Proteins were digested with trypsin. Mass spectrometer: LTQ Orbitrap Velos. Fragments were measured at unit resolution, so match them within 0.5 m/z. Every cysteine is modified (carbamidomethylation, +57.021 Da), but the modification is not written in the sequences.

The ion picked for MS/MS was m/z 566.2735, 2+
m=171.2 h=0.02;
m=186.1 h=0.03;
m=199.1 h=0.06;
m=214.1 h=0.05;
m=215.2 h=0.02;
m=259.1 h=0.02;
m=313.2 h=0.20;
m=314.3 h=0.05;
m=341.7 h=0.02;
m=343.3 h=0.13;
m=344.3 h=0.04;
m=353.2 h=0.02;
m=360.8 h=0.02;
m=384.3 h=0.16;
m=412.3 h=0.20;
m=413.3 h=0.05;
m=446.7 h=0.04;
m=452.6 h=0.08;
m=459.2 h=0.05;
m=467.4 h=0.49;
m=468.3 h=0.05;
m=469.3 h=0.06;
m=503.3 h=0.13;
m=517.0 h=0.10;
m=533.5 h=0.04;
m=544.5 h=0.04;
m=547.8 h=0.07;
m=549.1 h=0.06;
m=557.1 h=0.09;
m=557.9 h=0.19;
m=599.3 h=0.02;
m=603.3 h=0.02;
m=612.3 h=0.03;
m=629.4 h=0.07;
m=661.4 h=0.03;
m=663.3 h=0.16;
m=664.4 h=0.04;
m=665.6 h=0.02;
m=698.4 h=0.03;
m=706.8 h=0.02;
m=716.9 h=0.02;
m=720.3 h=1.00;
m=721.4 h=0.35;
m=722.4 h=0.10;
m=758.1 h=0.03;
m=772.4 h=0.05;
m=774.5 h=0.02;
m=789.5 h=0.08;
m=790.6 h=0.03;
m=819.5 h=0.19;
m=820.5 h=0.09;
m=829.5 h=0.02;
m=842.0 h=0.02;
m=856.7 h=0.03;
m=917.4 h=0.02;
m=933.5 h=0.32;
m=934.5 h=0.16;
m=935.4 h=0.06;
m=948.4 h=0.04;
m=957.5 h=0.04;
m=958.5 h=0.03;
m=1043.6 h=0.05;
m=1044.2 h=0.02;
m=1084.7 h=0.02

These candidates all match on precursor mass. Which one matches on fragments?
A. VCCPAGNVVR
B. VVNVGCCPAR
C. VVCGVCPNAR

VVNVGCCPAR, choice B. Number of matched b and y ions: 3 for A, 16 for B and 6 for C.

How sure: very high, 99%
Peaks accounted for:
720.3  y6
467.4  y8(2+)
721.4  y6 M+1
933.5  y8
313.2  b3
412.3  b4
819.5  y7
384.3  a4
934.5  y8 M+1
663.3  y5
503.3  y4
343.3  y3
517.0  y9(2+)
557.1  prec-H2O(2+)
820.5  y7 M+1
789.5  b7
629.4  b6
469.3  b5
199.1  b2
772.4  b7-NH3
413.3  b4 M+1
664.4  y5 M+1
957.5  b9
612.3  b6-NH3
790.6  b7 M+1
958.5  b9 M+1
171.2  a2